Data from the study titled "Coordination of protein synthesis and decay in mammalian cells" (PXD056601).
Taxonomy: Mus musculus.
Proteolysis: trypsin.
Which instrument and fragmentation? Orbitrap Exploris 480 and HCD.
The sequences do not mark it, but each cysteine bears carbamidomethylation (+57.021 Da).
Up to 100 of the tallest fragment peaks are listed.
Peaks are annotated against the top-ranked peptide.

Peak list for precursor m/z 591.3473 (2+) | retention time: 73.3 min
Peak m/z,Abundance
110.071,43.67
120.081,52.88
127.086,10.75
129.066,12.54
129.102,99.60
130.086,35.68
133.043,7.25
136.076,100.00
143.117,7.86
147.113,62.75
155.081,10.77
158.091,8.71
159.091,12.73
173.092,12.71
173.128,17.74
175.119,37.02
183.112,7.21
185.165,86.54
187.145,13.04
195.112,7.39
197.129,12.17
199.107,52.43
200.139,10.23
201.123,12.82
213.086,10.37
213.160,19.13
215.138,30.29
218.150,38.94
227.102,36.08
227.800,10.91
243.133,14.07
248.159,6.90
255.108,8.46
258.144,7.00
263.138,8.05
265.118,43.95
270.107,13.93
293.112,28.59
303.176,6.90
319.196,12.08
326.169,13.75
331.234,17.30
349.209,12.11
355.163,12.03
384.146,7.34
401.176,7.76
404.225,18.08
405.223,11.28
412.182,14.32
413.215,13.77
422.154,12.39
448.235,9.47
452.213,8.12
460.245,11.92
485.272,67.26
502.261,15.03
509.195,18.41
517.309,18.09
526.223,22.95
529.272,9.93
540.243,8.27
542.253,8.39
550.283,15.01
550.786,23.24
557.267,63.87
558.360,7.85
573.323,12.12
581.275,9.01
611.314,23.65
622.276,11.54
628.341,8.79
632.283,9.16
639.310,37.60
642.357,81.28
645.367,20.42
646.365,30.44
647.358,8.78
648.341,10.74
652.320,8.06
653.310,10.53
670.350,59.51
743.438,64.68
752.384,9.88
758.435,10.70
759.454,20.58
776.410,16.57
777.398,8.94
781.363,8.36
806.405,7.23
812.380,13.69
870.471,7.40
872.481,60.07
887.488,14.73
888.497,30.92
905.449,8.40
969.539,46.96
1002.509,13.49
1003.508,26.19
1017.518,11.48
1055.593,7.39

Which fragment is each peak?
y_1 = 147.11; y_2 = 218.15; y_3 = 331.23; y_5 = 558.36; y_7 = 743.44; y_8 = 872.48; y_9 = 969.54; y_9^2 = 485.27; b_2 = 213.16; y_1-H2O = 129.10; y_1-NH3 = 130.09; y_2-H2O = 200.14; y_2-NH3 = 201.12; a_2 = 185.17; VPE internal = 326.17; PEGQ internal = 412.18; GQNI internal = 413.22; PEGQN internal = 526.22; PEGQNI internal = 639.31

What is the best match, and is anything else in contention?
IVPEGQNILAK
Conf.: 99%
Probably co-isolated: YEELQITAGR (2+), giving y_1 = 175.12; b_2 = 293.11; y_3 = 303.18; y_4 = 404.23; b_3 = 422.15; y_5 = 517.31; y_6 = 645.37; y_8 = 887.49